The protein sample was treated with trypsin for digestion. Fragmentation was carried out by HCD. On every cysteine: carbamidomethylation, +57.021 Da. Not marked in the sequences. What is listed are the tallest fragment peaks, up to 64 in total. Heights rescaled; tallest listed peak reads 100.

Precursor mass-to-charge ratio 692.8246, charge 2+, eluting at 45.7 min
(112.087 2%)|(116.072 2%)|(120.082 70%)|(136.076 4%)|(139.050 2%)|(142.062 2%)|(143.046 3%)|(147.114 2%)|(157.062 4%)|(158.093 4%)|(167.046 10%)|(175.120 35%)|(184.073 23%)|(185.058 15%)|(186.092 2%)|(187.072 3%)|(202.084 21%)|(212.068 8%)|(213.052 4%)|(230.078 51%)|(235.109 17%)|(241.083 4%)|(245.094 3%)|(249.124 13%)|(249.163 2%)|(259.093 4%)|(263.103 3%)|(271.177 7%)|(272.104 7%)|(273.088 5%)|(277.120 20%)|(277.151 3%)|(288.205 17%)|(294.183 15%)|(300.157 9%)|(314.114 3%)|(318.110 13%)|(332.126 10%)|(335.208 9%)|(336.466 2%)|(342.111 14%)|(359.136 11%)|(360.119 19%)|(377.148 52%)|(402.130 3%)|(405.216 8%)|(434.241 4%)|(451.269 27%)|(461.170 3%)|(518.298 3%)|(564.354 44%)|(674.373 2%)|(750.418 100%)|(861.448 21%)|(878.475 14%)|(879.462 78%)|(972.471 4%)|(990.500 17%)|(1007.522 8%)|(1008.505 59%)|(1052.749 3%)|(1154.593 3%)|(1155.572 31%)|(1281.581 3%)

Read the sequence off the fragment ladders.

With a charge of 2+, the precursor at m/z 692.8246 amounts to 1383.635 Da as a neutral molecule.

y series from the C-terminal end, starting value H2O + H+ (19.018):
y1 175.120: +156.102 = R
y2 288.205: +113.085 = L/I
y3 451.269: +163.064 = Y
y4 564.354: +113.085 = L/I
y 750.418: +186.064 = a gap that fits W, or A + D, or E + G (order open)
y 879.462: +129.044 = perhaps E
y 1008.505: +129.043 = E
y 1155.572: +147.067 = F
Remaining mass between the last y ion and MH+: 229.07 = a gap that fits D + N (order open)

Start at 1.007 (a proton) and follow the b series from the N-terminus:
b2 230.078: +229.071 = a gap that fits D + N (order open)
b3 377.148: +147.070 = F

What the steps support is [gap 229.071]FE[gap 129.044][gap 186.064]LYLR; they leave the rest open. L is written for L/I.

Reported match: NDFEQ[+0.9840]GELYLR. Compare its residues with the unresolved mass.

- ND: calculated 229.070, observed 229.071
- Q[+0.9840]: calculated 129.043, observed 129.044
- GE: calculated 186.064, observed 186.064
Total: 1383.631 Da calculated, 1383.635 Da from the precursor.

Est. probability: 99%
What each peak is: 112.09 [imm. R-NH3], 120.08 [imm. F], 136.08 [imm. Y], 158.09 [y1-NH3], 175.12 [y1], 187.07 [int. Q[+0.9840]G], 202.08 [a2], 212.07 [b2-H2O], 213.05 [b2-NH3], 230.08 [b2], 235.11 [int. DF-CO], 241.08 [int. EQ[+0.9840]-H2O], 249.12 [int. FE-CO], 259.09 [int. EQ[+0.9840]], 263.10 [int. DF], 271.18 [y2-NH3], 277.12 [int. FE], 288.21 [y2], 300.16 [int. GEL], 359.14 [b3-H2O], 360.12 [b3-NH3], 377.15 [b3], 434.24 [y3-NH3], 451.27 [y3], 564.35 [y4], 750.42 [y6], 861.45 [y7-H2O], 879.46 [y7], 990.50 [y8-H2O], 1008.51 [y8], 1155.57 [y9]